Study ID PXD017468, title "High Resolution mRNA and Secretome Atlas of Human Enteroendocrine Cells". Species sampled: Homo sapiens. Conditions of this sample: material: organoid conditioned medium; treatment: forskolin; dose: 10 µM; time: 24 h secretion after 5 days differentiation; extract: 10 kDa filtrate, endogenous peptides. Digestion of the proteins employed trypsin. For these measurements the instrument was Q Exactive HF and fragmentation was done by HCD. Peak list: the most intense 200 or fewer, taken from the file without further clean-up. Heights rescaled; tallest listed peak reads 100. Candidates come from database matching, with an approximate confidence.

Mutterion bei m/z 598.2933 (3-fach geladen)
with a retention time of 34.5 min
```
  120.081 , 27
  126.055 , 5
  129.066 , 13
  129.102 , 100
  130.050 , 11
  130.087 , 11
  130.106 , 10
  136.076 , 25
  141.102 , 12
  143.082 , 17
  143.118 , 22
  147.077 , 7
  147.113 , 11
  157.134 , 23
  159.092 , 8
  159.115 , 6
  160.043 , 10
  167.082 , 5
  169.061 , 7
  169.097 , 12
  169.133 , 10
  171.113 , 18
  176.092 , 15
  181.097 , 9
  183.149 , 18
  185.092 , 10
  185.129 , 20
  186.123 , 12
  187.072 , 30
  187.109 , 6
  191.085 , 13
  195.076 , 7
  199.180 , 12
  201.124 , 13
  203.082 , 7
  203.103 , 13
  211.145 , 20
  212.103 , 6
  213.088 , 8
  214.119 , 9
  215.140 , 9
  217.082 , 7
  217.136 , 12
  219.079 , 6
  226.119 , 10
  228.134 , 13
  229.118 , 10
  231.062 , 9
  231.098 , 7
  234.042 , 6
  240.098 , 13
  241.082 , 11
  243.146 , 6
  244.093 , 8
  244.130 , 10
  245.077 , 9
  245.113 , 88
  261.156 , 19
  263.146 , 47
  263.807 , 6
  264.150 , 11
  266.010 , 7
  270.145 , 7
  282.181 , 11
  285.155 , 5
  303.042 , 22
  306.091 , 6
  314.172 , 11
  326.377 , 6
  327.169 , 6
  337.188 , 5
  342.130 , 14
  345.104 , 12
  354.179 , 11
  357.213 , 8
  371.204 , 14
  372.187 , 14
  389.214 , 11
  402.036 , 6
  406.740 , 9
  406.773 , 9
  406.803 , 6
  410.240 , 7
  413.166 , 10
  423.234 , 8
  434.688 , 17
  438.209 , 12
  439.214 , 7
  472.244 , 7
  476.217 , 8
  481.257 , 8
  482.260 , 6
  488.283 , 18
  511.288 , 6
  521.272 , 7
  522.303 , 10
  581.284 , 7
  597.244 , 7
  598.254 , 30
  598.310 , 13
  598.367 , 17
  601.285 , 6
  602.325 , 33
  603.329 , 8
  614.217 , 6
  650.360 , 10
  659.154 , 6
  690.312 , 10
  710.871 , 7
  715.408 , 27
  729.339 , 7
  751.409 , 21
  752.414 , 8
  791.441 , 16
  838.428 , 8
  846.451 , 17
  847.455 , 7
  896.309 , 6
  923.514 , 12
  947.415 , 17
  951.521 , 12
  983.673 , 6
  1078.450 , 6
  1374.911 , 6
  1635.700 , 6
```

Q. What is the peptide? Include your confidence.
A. SMKEVDEQMLNVQNK
How sure: almost certain

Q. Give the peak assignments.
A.
129.102  y1-H2O
602.325  y5
715.408  y6
261.156  y2
488.283  y4
947.415  b8
846.451  y7
371.204  y3-H2O
372.187  y3-NH3
191.085  a2
389.214  y3
130.087  y1-NH3
147.113  y1
690.312  b6
130.106  y1-H2O+i
244.130  y2-NH3
603.329  y5+i
476.217  b4
847.455  y7+i
243.146  y2-H2O
219.079  b2
1078.450  b9
601.285  y10-NH3(2+)

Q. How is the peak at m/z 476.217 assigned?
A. m/z 476.217 represents b4, namely the first 4 residues (SMKE), charge 1+.

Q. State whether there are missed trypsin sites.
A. 1 altogether: after K3.

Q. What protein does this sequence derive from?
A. Tubulin beta-4B chain (TUBB4B, P68371), residues 322 to 336 (shared; other genes: 3).

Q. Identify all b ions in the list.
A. b2, b4, b6, b8 and b9.